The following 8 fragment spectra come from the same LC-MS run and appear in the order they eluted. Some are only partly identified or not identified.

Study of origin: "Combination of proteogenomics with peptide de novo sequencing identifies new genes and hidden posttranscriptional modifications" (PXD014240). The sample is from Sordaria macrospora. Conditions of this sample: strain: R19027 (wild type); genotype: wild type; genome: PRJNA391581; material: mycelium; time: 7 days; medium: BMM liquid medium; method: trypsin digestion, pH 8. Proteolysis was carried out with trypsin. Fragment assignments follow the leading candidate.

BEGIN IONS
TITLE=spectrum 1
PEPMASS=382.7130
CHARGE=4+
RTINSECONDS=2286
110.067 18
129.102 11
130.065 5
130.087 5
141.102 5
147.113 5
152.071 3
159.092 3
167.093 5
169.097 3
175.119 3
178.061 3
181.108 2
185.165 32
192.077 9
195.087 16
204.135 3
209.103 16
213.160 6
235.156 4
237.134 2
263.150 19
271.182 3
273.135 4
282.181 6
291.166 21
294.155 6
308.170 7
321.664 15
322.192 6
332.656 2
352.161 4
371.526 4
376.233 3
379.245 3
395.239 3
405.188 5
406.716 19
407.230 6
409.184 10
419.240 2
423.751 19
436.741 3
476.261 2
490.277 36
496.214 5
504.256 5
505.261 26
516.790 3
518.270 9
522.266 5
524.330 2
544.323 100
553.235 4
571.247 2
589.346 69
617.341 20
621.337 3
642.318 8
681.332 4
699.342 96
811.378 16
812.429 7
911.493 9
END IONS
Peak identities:
| m/z | ion |
|---|---|
| 129.102 | y1-H2O |
| 130.087 | y1-NH3 |
| 147.113 | y1 |
| 181.108 | a2 |
| 195.087 | y4-NH3++ |
| 204.135 | y2 |
| 209.103 | b2 |
| 291.166 | y3 |
| 294.155 | internal GHV |
| 308.170 | internal IGH |
| 321.664 | y6++ |
| 322.192 | b3 |
| 352.161 | internal HVD |
| 406.716 | y8++ |
| 409.184 | internal GHVD |
| 490.277 | a5 |
| 505.261 | y5 |
| 518.270 | b5 |
| 589.346 | a6 |
| 617.341 | b6 |
| 642.318 | y6 |
| 681.332 | y7-H2O |
| 699.342 | y7 |
| 812.429 | y8 |
| 911.493 | y9 |
Top hit: AHIN(-17.03)VVVIGHVDSGK
Estimated probability: 70%
Other contenders: something else - 30%
Precursor neutral mass: 1526.823 Da

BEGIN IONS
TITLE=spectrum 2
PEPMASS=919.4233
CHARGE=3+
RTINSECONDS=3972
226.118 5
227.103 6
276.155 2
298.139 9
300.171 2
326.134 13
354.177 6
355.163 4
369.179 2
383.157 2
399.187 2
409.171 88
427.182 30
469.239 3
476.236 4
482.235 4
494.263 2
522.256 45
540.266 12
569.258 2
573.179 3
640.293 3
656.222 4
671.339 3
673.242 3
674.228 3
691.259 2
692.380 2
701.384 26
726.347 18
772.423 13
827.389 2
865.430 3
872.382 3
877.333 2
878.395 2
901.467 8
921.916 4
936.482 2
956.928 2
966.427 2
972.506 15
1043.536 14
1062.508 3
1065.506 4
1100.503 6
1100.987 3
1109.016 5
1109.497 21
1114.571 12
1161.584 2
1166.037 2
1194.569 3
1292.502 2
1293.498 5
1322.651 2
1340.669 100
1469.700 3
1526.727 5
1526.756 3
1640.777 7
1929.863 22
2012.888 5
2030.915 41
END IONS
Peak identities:
| m/z | ion |
|---|---|
| 227.103 | internal EP |
| 276.155 | y2 |
| 298.139 | a3 |
| 300.171 | internal LW |
| 326.134 | b3 |
| 369.179 | internal PEAA |
| 399.187 | a4 |
| 409.171 | b4-H2O |
| 427.182 | b4 |
| 476.236 | y4 |
| 522.256 | b5-H2O |
| 540.266 | b5 |
| 569.258 | internal PEAAAE |
| 701.384 | y6 |
| 726.347 | b6 |
| 772.423 | y7 |
| 827.389 | b7 |
| 878.395 | y17++ |
| 901.467 | y8 |
| 921.916 | y18++ |
| 956.928 | y19-NH3++ |
| 972.506 | y9 |
| 1043.536 | y10 |
| 1100.503 | y21-NH3++ |
| 1109.016 | y21++ |
| 1114.571 | y11 |
| 1322.651 | y13-H2O |
| 1340.669 | y13 |
| 1469.700 | y14 |
| 1526.727 | y15 |
| 1640.777 | y16 |
| 1929.863 | y19 |
| 2012.888 | y20-H2O |
| 2030.915 | y20 |
Top hit: DN(-17.03)LTLWTSSDNGEPEAAAEAPKAEEK
Estimated probability: 70%
Other contenders: something else - 30%
Precursor neutral mass: 2755.248 Da

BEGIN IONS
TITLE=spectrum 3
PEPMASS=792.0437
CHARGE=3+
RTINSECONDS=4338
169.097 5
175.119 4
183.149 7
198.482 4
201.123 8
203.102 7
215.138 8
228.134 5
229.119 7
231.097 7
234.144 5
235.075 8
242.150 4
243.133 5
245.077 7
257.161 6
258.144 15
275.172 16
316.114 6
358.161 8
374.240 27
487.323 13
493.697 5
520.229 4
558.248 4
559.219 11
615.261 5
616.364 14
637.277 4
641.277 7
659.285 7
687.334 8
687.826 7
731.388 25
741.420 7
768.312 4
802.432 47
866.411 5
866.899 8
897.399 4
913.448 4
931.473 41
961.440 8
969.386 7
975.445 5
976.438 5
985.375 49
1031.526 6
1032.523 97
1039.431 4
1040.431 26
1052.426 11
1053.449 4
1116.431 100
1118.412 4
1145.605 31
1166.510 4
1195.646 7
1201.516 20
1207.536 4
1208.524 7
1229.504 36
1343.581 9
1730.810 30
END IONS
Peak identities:
| m/z | ion |
|---|---|
| 203.102 | internal TE-CO |
| 215.138 | internal LT |
| 228.134 | internal VQ |
| 231.097 | internal TE |
| 235.075 | b2 |
| 243.133 | internal IE |
| 245.077 | internal DE |
| 257.161 | y2-H2O |
| 258.144 | y2-NH3 |
| 275.172 | y2 |
| 316.114 | internal EAD |
| 358.161 | internal DEI |
| 374.240 | y3 |
| 487.323 | y4 |
| 615.261 | b10++ |
| 616.364 | y5 |
| 637.277 | internal PC(+57.02)HIE |
| 731.388 | y6 |
| 768.312 | internal PC(+57.02)HIEM |
| 802.432 | y7 |
| 931.473 | y8 |
| 985.375 | b8 |
| 1032.523 | y9 |
| 1052.426 | b9-CH4SO |
| 1116.431 | b9 |
| 1145.605 | y10 |
| 1201.516 | a10 |
| 1229.504 | b10 |
Top hit: M(+15.99)SNPC(+57.02)HIEMILTEADEIVQK
Estimated probability: 85%
Other contenders: MSNPC(+57.02)HIEM(+15.99)ILTEADEIVQK - 10%
The fragments leave the site open.
Theoretical neutral mass: 2373.1015 Da
Matched intensity: 71%
Protein: Large ribosomal subunit protein uL22 (SMACR_02562, A0A8S8ZDH9)
Precursor neutral mass: 2373.109 Da
Stretches of unproven order: M1-S2, N3-E8, Q19-K20

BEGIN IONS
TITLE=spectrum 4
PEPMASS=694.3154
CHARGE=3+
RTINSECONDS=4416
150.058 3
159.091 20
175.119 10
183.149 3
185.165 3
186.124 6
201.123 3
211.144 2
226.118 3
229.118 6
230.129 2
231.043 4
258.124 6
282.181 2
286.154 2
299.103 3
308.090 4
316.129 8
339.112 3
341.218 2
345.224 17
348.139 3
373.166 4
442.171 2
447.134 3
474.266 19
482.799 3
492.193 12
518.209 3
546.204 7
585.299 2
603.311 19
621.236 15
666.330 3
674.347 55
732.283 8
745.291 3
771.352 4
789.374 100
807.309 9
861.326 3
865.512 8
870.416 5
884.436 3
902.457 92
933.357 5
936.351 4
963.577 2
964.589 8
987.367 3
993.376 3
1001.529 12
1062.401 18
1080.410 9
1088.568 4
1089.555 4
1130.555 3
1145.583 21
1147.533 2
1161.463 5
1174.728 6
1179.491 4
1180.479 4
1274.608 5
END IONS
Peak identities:
| m/z | ion |
|---|---|
| 159.091 | imm. W |
| 175.119 | y1 |
| 201.123 | internal LD-CO |
| 229.118 | internal LD |
| 286.154 | internal VW |
| 316.129 | internal WE |
| 345.224 | y3 |
| 474.266 | y4 |
| 585.299 | y5-H2O |
| 603.311 | y5 |
| 621.236 | b3 |
| 674.347 | y6 |
| 771.352 | y7-H2O |
| 789.374 | y7 |
| 807.309 | b4 |
| 884.436 | y8-H2O |
| 902.457 | y8 |
| 936.351 | b5 |
| 993.376 | b6 |
| 1001.529 | y9 |
| 1062.401 | b7-H2O |
| 1080.410 | b7 |
| 1088.568 | y10 |
| 1145.583 | y11 |
| 1161.463 | b8-H2O |
| 1179.491 | b8 |
| 1274.608 | y12 |
Top hit: C(+305.07)LVWEGSVLDAEEGIR
Estimated probability: 85%
Other contenders: something else - 15%
Theoretical neutral mass: 2079.9241 Da
Matched intensity: 76%
Protein: Citrate synthase (SMACR_02401, A0A8S8ZFM5)
Precursor neutral mass: 2079.924 Da
Stretches of unproven order: C1-V3, G14-I15

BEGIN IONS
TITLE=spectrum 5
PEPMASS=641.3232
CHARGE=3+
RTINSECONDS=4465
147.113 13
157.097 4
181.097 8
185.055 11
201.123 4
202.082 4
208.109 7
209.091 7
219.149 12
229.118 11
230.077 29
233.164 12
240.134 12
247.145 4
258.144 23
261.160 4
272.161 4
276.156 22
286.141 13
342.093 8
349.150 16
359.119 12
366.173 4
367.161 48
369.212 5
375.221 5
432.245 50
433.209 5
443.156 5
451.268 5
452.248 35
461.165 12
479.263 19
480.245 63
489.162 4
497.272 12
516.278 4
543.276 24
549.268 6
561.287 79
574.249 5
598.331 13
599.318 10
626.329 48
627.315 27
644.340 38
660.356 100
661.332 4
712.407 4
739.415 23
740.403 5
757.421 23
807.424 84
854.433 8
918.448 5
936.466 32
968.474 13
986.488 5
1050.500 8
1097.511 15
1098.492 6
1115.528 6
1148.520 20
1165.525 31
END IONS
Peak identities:
| m/z | ion |
|---|---|
| 147.113 | y1 |
| 157.097 | internal GV |
| 201.123 | internal IN(+0.98)-CO |
| 202.082 | internal N(+0.98)N-CO |
| 208.109 | b2-H2O |
| 209.091 | b2-NH3 |
| 219.149 | internal FV-CO |
| 229.118 | internal IN(+0.98) |
| 230.077 | internal N(+0.98)N |
| 233.164 | internal LF-CO |
| 247.145 | internal FV |
| 258.144 | y2-H2O |
| 261.160 | internal LF |
| 272.161 | internal TGL |
| 276.156 | y2 |
| 286.141 | internal VEG |
| 359.119 | internal N(+0.98)NE |
| 366.173 | b4-H2O |
| 367.161 | b4-NH3 |
| 369.212 | internal PTGL |
| 375.221 | y3 |
| 432.245 | y4 |
| 433.209 | internal FVEG |
| 479.263 | b5-H2O |
| 480.245 | b5-NH3 |
| 497.272 | b5 |
| 516.278 | internal PTGLF |
| 543.276 | y5-H2O |
| 561.287 | y5 |
| 626.329 | b6-H2O |
| 627.315 | b6-NH3 |
| 644.340 | b6 |
| 660.356 | y6 |
| 739.415 | b7-H2O |
| 740.403 | b7-NH3 |
| 757.421 | b7 |
| 807.424 | y7 |
| 854.433 | b8-H2O |
| 918.448 | y8-H2O |
| 936.466 | y8 |
| 968.474 | b9-H2O |
| 986.488 | b9 |
| 1050.500 | y9 |
| 1115.528 | b10 |
| 1148.520 | y10-NH3 |
Top hit: QPTGLFIN(+0.98)NEFVEGVEK
Estimated probability: 80%
Other contenders: QPTGLFINN(+0.98)EFVEGVEK - 20%
The fragments leave the site open.
Protein: Aldehyde dehydrogenase (SMACR_08869, A0A8S8ZEQ2)
Precursor neutral mass: 1920.948 Da

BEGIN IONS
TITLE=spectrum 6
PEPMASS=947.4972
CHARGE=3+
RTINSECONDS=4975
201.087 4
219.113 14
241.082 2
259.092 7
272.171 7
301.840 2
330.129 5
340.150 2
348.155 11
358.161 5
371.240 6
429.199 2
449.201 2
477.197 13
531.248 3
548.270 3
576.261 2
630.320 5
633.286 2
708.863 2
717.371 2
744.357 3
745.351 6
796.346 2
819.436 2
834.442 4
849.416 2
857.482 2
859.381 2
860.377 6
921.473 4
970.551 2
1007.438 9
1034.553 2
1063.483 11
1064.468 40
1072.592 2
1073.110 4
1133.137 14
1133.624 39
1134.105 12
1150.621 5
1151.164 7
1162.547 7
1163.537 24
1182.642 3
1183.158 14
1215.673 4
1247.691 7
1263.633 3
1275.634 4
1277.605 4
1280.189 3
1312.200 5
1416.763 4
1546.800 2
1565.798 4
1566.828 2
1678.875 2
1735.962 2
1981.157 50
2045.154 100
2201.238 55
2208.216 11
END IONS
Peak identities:
| m/z | ion |
|---|---|
| 219.113 | b2 |
| 330.129 | internal AEE |
| 340.150 | internal EEV-H2O |
| 348.155 | b3 |
| 358.161 | internal EEV |
| 429.199 | internal AEEV |
| 449.201 | a4 |
| 477.197 | b4 |
| 548.270 | a5 |
| 576.261 | b5 |
| 633.286 | b6 |
| 796.346 | b7 |
| 834.442 | y8 |
| 857.482 | y9-CH4SO |
| 921.473 | y9 |
| 1034.553 | y10 |
| 1133.137 | y21++ |
| 1133.624 | y11 |
| 1182.642 | y22++ |
| 1735.962 | y16 |
| 1981.157 | y19-CH4SO |
| 2045.154 | y19 |
| 2201.238 | y21-CH4SO |
| 2208.216 | y20 |
Top hit: FAEEVGYPVLVRPSYVLSGAAM(+15.99)TVIR
Estimated probability: 90%
Other contenders: none
Theoretical neutral mass: 2839.4942 Da
Matched intensity: 59%
Protein: Carbamoyl phosphate synthase arginine-specific large chain, mitochondrial (SMACR_04331, A0A8S9A1H8)
Precursor neutral mass: 2839.470 Da
Stretches of unproven order: F1-A2, P8-L10, V11-Y15, G19-R26

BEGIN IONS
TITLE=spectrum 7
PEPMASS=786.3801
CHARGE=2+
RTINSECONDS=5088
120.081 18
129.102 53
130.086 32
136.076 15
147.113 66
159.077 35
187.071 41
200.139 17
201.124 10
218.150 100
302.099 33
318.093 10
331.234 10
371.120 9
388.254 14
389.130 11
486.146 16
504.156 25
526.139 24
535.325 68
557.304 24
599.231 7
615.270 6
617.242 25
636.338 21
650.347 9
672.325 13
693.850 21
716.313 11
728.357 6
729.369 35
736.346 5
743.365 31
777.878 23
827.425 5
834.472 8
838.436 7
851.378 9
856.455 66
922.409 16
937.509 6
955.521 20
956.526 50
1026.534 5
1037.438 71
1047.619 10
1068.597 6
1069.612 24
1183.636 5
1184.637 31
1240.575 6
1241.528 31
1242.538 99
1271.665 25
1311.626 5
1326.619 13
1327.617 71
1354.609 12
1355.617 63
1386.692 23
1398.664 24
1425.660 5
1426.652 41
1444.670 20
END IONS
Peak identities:
| m/z | ion |
|---|---|
| 120.081 | imm. F |
| 129.102 | y1-H2O |
| 130.086 | y1-NH3 |
| 147.113 | y1 |
| 159.077 | a2 |
| 187.071 | b2 |
| 200.139 | y2-H2O |
| 201.124 | y2-NH3 |
| 218.150 | y2 |
| 302.099 | b3 |
| 318.093 | internal DSD |
| 331.234 | y3 |
| 371.120 | b4-H2O |
| 388.254 | y4 |
| 389.130 | b4 |
| 486.146 | b5-H2O |
| 504.156 | b5 |
| 535.325 | y5 |
| 599.231 | b6-H2O |
| 617.242 | b6 |
| 672.325 | y6 |
| 716.313 | b7 |
| 743.365 | y7 |
| 838.436 | y8-H2O |
| 856.455 | y8 |
| 937.509 | y9-H2O |
| 955.521 | y9 |
| 1037.438 | b10 |
| 1068.597 | y10 |
| 1183.636 | y11 |
| 1241.528 | b12 |
| 1326.619 | a13 |
| 1354.609 | b13 |
| 1425.660 | b14 |
Top hit: DADSDLVLADFGIAK + a sodium ion in place of a proton (+21.982 Da) (site open)
Estimated probability: 90%
Other contenders: none
Protein: calcium/calmodulin-dependent protein kinase (SMACR_04619, A0A8S9A796)
Precursor neutral mass: 1570.746 Da

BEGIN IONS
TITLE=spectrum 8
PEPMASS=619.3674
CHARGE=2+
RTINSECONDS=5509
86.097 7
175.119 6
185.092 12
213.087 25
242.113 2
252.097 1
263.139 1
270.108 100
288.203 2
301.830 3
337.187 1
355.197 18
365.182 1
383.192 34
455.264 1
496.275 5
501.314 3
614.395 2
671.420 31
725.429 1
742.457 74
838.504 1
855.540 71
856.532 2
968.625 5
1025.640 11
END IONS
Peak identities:
| m/z | ion |
|---|---|
| 86.097 | imm. L/I |
| 175.119 | y1 |
| 185.092 | a2 |
| 213.087 | b2 |
| 242.113 | a3 |
| 252.097 | b3-H2O |
| 270.108 | b3 |
| 288.203 | y2 |
| 355.197 | a4 |
| 365.182 | b4-H2O |
| 383.192 | b4 |
| 496.275 | b5 |
| 501.314 | y4 |
| 614.395 | y5 |
| 671.420 | y6 |
| 725.429 | y7-NH3 |
| 742.457 | y7 |
| 855.540 | y8 |
| 968.625 | y9 |
| 1025.640 | y10 |
Top hit: (+26.02)-DAGLIAGLNVLR
Estimated probability: 85%
Other contenders: something else - 15%
Theoretical neutral mass: 1236.7190 Da
Matched intensity: 98%
Protein: Heat shock protein 70 (SMACR_08900, A0A8S8ZGZ7)
Precursor neutral mass: 1236.720 Da
Stretches of unproven order: D1-A2, N9-V10